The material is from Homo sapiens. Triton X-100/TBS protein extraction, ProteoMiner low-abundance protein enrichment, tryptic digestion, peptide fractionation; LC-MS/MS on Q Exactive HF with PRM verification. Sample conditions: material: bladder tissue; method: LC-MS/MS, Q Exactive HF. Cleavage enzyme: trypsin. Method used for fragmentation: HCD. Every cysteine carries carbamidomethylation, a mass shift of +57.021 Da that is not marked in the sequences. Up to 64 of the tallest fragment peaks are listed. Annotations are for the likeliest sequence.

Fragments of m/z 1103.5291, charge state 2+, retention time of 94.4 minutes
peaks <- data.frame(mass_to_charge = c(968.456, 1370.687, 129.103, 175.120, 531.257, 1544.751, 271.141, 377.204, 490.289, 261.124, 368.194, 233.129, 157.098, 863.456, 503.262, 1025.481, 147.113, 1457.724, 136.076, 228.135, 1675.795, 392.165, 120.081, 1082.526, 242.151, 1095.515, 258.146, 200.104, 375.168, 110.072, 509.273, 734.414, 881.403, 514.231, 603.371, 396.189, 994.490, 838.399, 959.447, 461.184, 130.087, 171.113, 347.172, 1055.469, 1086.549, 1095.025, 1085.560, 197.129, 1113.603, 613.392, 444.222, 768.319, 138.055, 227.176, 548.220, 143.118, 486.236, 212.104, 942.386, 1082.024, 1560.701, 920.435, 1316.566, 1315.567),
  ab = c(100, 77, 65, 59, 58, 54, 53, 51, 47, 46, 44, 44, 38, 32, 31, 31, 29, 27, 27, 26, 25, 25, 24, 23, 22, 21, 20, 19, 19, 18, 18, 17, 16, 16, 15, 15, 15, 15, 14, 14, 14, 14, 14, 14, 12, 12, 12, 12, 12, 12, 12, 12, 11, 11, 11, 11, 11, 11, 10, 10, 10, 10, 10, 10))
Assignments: 147.113 [y1], 377.204 [y3], 490.289 [y4], 603.371 [y5], 734.414 [y6], 863.456 [y7], 1113.603 [y9], 1370.687 [y11], 1457.724 [y12], 1544.751 [y13], 1675.795 [y14], 838.399 [y14^2], 968.456 [y16^2], 1025.481 [y17^2], 157.098 [b1], 271.141 [b2], 368.194 [b3], 531.257 [b4], 130.087 [y1-17], 258.146 [y2-18], 959.447 [y16-18^2], 514.231 [b4-17], 129.103 [a1], 503.262 [a4], 212.104 [NP internal], 227.176 [IL internal], 233.129 [PY-28 internal], 261.124 [PY internal], 375.168 [NPY internal], 392.165 [PYM internal], 768.319 [PCHIEM internal], 110.072 [immonium H], 136.076 [immonium Y]
Interpretation: (carb)-INPYMSSPCHIEMILTEK (0.90)
Elemental formula: C95H152N24O30S3
Calculated mass: 2205.0268 Da
Precursor error: +7.6 ppm
Explained intensity: 69%
Backbone bonds with an ion: 14 of 17
Protein match: Large ribosomal subunit protein uL22 (RPL17, P18621)
Location: 136-153
Organism: Homo sapiens
Observed mass: 2205.044 Da
Order taken from the database: P8-C9, H10-I11, T16-E17